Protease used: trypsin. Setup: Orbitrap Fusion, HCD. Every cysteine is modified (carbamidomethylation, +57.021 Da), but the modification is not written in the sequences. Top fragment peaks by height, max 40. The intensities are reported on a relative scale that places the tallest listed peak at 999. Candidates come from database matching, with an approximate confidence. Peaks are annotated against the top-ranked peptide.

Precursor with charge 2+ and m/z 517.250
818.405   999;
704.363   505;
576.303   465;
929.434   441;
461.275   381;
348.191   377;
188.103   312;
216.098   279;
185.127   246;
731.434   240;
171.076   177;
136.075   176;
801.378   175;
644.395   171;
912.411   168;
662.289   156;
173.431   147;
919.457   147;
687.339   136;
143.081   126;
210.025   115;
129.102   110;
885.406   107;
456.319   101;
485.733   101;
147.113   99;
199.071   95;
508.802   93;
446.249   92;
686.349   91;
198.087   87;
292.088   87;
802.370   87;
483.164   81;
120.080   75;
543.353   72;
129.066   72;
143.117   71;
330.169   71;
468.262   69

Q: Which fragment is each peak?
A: 185.127 = y1, 348.191 = y2, 461.275 = y3, 576.303 = y4, 704.363 = y5, 818.405 = y6, 919.457 = y7, 216.098 = b2, 686.349 = y5-H2O, 687.339 = y5-NH3, 801.378 = y6-NH3, 198.087 = b2-H2O, 199.071 = b2-NH3, 188.103 = a2, 136.075 = imm Y

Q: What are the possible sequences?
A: {"NTNQDIYR[Label:13C(6)15N(4)]": "firm"}

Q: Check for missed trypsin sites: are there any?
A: Zero.

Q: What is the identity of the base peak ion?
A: Ion: y6. m/z: 818.405. Corresponds to the last 6 residues (NQDIYR), charge 1+.

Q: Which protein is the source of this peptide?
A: Peptidyl-prolyl cis-trans isomerase-like 4 (PPIL4, Q8WUA2), residues 406 to 413.